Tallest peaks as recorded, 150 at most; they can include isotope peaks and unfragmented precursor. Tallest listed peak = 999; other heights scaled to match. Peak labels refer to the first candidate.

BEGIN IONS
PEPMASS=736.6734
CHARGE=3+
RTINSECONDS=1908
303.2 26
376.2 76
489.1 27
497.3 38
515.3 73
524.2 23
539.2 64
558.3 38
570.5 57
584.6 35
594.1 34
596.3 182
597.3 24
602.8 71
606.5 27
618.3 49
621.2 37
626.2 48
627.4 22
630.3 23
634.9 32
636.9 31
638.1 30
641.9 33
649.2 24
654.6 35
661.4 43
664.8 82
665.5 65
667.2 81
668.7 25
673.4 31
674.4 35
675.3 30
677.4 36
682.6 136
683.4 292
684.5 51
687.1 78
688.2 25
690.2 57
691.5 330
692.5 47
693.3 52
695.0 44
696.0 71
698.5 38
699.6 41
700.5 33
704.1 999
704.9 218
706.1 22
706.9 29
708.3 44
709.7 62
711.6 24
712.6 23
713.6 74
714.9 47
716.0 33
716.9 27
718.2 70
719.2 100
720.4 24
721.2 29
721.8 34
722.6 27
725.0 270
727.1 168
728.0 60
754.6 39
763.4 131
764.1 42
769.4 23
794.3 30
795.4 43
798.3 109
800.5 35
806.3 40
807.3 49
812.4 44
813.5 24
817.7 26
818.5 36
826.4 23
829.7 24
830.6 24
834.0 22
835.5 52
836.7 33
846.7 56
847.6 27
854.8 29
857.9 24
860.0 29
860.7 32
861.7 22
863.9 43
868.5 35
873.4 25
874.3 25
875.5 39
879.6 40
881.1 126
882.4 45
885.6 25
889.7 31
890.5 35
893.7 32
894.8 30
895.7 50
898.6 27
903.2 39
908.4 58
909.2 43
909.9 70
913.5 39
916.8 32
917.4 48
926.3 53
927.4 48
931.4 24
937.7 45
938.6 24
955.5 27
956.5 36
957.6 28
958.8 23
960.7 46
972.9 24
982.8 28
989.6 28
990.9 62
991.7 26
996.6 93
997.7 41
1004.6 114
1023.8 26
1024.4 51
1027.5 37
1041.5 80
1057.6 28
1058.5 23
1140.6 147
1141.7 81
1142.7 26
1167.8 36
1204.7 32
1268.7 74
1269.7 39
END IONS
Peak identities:
* 376.2 = y3
* 596.3 = y5
* 597.3 = y5 iso1
* 683.4 = y6
* 684.5 = y6 iso1
* 763.4 = b13²⁺
* 798.3 = b14-H2O²⁺ or b14-NH3²⁺
* 812.4 = y7
* 813.5 = y7 iso1
* 818.5 = b8
* 1004.6 = b9
* 1041.5 = y9
Best hit: GSM[+15.9949]VKVISWYDNESGYSNR (secure)
Explained intensity: 13%; Stretches of unproven order: G1-S8, D11-N12, G15-Y16, S17-R19

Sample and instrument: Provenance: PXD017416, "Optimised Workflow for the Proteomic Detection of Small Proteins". The sample analysed here came from Bacillus subtilis subsp. subtilis str. 168. Recorded for this sample: strain: 168 trp+; material: cells (intracellular proteins); extract: Arg-C digest; method: LTQ Orbitrap Elite, CID. The spectra were recorded with CID fragmentation. Low-resolution MS/MS; allow 0.5 m/z on fragment masses.